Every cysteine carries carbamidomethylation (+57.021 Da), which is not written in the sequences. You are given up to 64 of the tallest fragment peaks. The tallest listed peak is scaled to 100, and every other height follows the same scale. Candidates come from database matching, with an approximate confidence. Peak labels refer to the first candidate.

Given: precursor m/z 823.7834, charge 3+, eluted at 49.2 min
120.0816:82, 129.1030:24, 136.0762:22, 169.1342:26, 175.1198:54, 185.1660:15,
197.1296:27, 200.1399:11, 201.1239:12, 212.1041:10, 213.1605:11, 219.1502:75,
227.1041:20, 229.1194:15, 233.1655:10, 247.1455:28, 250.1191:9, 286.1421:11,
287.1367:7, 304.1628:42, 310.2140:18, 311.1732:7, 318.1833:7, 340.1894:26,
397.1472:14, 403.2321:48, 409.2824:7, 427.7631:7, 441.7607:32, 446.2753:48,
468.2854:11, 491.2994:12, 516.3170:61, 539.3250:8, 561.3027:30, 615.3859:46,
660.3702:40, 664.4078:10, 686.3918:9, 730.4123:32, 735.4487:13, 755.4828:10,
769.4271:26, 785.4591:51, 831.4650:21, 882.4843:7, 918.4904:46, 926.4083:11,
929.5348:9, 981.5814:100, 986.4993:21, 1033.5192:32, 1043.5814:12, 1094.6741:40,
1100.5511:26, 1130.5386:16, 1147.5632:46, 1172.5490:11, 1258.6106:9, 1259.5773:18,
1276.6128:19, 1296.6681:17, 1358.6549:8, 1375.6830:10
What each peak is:
  175.1198 y1
  304.1628 y2
  403.2321 y3
  516.3170 y4
  615.3859 y5
  730.4123 y6
  831.4650 y7
  918.4904 y8
  1033.5192 y9
  1147.5632 y10
  1276.6128 y11
  1375.6830 y12
  247.1455 b2
  318.1833 b3
  446.2753 b4
  785.4591 b7
  441.7607 b8^2+
  981.5814 b9
  491.2994 b9^2+
  1094.6741 b10
  287.1367 y2-17
  1130.5386 y10-17
  1259.5773 y11-17
  1358.6549 y12-17
  539.3250 b10-17^2+
  219.1502 a2
  169.1342 int. PV-28
  185.1660 int. VI-28
  197.1296 int. PV
  200.1399 int. AK
  201.1239 int. VE-28
  213.1605 int. VI
  227.1041 int. PE
  229.1194 int. VE
  310.2140 int. IPV
  340.1894 int. PEI
  409.2824 int. PVIV
  468.2854 int. KPEI
  120.0816 immonium F
Assignment: VFAKPEIPVIVENN[Deamidated]STDVLVER 0.98
PTMs: deamidation on N14 | Formula: C111H181N27O36 | Calculated mass: 2468.3163 Da | Precursor neutral mass: 2468.328 Da | Order not fixed by the main ion series: V1-F2, P5-I7

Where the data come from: This one is from Homo sapiens. The protease used was trypsin. Fragmentation | HCD.